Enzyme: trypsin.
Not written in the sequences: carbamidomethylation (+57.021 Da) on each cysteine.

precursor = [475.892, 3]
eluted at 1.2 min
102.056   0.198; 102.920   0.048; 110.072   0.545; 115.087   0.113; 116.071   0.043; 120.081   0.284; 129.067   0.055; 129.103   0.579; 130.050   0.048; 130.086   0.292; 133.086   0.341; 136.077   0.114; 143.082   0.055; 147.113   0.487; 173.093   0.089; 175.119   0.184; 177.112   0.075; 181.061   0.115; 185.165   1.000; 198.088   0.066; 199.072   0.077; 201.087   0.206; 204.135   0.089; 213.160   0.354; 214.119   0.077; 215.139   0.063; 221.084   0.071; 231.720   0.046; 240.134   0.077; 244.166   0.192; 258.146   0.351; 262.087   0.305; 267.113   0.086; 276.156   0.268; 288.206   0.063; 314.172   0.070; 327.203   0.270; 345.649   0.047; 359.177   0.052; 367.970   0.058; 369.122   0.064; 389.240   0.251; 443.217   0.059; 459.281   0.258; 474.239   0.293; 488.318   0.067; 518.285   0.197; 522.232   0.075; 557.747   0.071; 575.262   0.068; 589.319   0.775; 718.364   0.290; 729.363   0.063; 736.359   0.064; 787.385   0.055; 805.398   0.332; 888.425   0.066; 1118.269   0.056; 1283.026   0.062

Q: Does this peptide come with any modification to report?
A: Modified: yes (oxidation on M4 and oxidation on M5).

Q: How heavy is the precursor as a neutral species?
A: Neutral mass: 1424.654 Da; formula: (m/z − 1.00728) × 3.

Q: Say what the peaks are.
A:
  102.056 imm E
  129.103 y1-H2O
  130.086 y1-NH3
  147.113 y1
  173.093 internal EA-CO
  185.165 a2
  201.087 internal EA
  213.160 b2
  214.119 internal VN
  258.146 y2-H2O
  262.087 internal NM[Oxidation]
  276.156 y2
  314.172 internal AEI
  327.203 b3
  389.240 y3
  443.217 internal EAEI
  474.239 b4
  518.285 y4
  589.319 y5
  718.364 y6
  787.385 y7-H2O
  805.398 y7

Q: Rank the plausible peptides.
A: IVNM[Oxidation]M[Oxidation]SEAEIEK
Confidence: 0.99